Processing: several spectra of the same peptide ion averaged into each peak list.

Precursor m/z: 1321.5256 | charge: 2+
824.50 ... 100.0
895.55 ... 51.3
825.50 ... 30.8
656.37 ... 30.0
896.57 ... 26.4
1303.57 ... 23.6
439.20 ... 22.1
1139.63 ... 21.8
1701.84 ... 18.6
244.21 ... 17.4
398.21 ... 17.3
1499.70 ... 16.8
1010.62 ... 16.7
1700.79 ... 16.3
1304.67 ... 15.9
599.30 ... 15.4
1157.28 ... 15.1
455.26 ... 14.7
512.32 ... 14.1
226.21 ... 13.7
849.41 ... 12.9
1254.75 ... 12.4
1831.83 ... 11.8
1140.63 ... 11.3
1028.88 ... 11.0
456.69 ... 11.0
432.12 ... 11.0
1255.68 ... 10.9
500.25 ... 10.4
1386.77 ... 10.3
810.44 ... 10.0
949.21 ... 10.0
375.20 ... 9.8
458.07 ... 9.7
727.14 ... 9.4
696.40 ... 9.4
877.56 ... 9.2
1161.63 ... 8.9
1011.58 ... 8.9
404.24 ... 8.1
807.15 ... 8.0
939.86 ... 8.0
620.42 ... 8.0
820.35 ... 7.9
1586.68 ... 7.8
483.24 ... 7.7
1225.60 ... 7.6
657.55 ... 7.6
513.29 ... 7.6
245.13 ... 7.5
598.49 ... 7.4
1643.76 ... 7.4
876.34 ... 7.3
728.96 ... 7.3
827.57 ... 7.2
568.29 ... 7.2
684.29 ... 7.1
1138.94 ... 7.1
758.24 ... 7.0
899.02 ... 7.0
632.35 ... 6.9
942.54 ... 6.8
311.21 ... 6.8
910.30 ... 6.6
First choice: M[+15.9949]YQ[+0.9840]GAGADMGGSGGMDEDAPAGSGGPGPK
Conf.: 99%
Share of listed intensity explained: 62%
Ions assigned: 244.21 (y(2)); 398.21 (y(4)); 455.26 (y(5)); 512.32 (y(6)); 599.30 (y(7)); 656.37 (y(8)); 824.50 (y(10)); 895.55 (y(11)); 1010.62 (y(12)); 1139.63 (y(13)); 1254.75 (y(14)); 1499.70 (y(17)); 1586.68 (y(18)); 1643.76 (y(19)); 1700.79 (y(20)); 1831.83 (y(21)); 311.21 (b(2)); 568.29 (b(5)); 696.40 (b(7)); 942.54 (b(9)); 226.21 (y(2)-H2O); 877.56 (y(11)-H2O); 684.29 (y(15)-H2O++); 657.55 (y(8) iso1); 825.50 (y(10) iso1); 896.57 (y(11) iso1); 1011.58 (y(12) iso1); 1140.63 (y(13) iso1); 1255.68 (y(14) iso1); 1701.84 (y(20) iso1)

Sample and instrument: Sample origin: Zea mays. Precursors were fragmented using HCD. MS2 resolution: low (0.5 m/z tolerance).